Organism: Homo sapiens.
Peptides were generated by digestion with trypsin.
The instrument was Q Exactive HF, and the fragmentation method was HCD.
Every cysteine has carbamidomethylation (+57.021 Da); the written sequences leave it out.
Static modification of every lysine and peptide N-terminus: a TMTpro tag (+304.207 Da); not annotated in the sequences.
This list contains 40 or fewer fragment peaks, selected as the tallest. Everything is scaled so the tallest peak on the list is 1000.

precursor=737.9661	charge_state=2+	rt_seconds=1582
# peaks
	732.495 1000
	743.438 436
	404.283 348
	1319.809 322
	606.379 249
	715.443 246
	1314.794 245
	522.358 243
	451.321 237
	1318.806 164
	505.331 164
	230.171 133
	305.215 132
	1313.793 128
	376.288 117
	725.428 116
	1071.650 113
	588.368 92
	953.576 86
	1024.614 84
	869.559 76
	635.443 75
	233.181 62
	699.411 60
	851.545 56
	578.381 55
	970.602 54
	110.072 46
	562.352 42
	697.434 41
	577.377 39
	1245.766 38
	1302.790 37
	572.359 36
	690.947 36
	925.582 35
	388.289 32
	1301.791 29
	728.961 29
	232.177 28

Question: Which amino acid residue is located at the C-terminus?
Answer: K = lysine.

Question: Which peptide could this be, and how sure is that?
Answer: VTTHPLAK
Est. probability: 0.99

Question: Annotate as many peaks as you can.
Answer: 732.495 (y4), 743.438 (b4), 404.283 (b1), 606.379 (b3), 715.443 (a4), 522.358 (y2), 451.321 (y1), 505.331 (b2), 305.215 (tag ion), 376.288 (a1), 725.428 (b4-H2O), 1071.650 (y7), 588.368 (b3-H2O), 953.576 (b6), 1024.614 (b7), 869.559 (y5), 635.443 (y3), 578.381 (a3), 970.602 (y6), 110.072 (immonium H), 925.582 (a6), 728.961 (parent-H2O²⁺)

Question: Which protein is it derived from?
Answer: Parkinson disease protein 7 (PARK7, Q99497), residues 123 to 130.

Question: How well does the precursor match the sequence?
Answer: The calculated m/z comes out at 737.9655, for an error of +0.8 ppm.